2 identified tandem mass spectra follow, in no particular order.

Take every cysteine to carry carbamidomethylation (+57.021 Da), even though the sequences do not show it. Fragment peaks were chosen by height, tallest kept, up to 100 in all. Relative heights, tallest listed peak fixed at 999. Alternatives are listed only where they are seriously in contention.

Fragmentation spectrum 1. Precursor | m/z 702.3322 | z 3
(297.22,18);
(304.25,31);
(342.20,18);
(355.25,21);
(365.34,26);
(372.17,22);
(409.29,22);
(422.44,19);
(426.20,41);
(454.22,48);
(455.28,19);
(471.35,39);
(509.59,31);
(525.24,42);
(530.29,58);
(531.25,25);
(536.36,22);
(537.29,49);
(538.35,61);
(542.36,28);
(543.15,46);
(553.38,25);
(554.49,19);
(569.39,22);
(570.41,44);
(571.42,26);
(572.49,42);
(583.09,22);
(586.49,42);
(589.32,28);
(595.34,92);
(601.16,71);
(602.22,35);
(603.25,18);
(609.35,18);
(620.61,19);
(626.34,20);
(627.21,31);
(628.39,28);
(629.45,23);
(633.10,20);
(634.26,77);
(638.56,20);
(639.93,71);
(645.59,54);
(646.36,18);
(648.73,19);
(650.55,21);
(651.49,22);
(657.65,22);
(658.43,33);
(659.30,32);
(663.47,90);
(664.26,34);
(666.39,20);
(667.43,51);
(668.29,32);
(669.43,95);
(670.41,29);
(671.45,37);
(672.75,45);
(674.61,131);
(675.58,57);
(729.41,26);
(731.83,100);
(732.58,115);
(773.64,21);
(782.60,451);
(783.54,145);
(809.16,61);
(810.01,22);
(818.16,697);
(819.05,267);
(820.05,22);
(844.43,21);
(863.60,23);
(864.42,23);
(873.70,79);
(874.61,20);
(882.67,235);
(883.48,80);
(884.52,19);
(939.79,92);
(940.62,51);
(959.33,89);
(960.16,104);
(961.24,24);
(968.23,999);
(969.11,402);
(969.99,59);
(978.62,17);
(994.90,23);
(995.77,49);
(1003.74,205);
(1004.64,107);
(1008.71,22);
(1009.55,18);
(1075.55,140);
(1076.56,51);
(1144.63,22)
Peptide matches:
#1 VAGNEATDFENIDKAPEER [very high]
Chemical formula: C88H137N25O35; Calculated monoisotopic mass: 2103.9709 Da; Share of listed intensity explained: 47%; Bonds covered: 12 of 18; Neutral mass: 2103.975 Da
What each peak is: y2 = 304.25; y4 = 530.29; y6 = 729.41; y7 = 844.43; y11(2+) = 674.61; y12(2+) = 731.83; y13(2+) = 782.60; y14(2+) = 818.16; y15(2+) = 882.67; y16(2+) = 939.79; y17(2+) = 968.23; y18(2+) = 1003.74; y18(3+) = 669.43; b5 = 471.35; b6 = 542.36; y18-18(3+) = 663.47; y17-18(2+) or y17-17(2+) = 959.33; y4 13C = 531.25

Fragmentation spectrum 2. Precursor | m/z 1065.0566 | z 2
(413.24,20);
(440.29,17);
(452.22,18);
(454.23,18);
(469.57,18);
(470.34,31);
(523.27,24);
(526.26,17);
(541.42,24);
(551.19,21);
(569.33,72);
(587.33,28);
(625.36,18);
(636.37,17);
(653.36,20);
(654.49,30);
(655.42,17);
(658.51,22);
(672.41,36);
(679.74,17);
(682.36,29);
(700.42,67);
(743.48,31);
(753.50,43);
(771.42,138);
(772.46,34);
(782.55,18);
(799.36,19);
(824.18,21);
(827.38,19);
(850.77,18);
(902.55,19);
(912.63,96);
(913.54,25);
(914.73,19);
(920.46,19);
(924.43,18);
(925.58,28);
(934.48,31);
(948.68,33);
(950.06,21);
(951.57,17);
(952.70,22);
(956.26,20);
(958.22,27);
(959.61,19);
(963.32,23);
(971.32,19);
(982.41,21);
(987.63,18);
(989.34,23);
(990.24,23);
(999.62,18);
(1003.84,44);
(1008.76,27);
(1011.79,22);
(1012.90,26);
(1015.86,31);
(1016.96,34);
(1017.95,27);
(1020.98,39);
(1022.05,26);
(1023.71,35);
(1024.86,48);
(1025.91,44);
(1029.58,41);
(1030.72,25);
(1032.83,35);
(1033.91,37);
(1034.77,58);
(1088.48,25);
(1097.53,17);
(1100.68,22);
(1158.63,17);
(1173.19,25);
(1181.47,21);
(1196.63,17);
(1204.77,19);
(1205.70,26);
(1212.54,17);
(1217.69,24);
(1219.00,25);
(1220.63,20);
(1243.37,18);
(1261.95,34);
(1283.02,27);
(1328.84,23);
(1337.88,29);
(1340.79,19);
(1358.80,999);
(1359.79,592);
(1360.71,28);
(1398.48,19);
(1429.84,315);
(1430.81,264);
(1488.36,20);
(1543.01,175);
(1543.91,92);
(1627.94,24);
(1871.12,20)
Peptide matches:
#1 EVSDGVIAPGYEPEALEILK [high]
Chemical formula: C96H153N21O33; Calculated monoisotopic mass: 2128.0940 Da; Share of listed intensity explained: 64%; Bonds covered: 7 of 19; Neutral mass: 2128.099 Da
What each peak is: y8 = 912.63; y12 = 1358.80; y13 = 1429.84; y14 = 1543.01; b6 = 587.33; b7 = 700.42; b8 = 771.42; b10 = 925.58; b11 = 1088.48; b12 = 1217.69; b16 = 1627.94; y9-18 = 1023.71; b4-18 = 413.24; b5-18 = 470.34; b6-18 = 569.33; b7-18 = 682.36; b8-18 = 753.50; a7 = 672.41; a8 = 743.48; b8 13C = 772.46; y8 13C = 913.54; y12 13C = 1359.79; y13 13C = 1430.81; y14 13C = 1543.91

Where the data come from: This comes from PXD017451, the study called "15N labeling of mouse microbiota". The digest was prepared with trypsin. Data were collected with CID fragmentation on LTQ Orbitrap Elite. The fragment scans are low resolution (about ±0.5 m/z).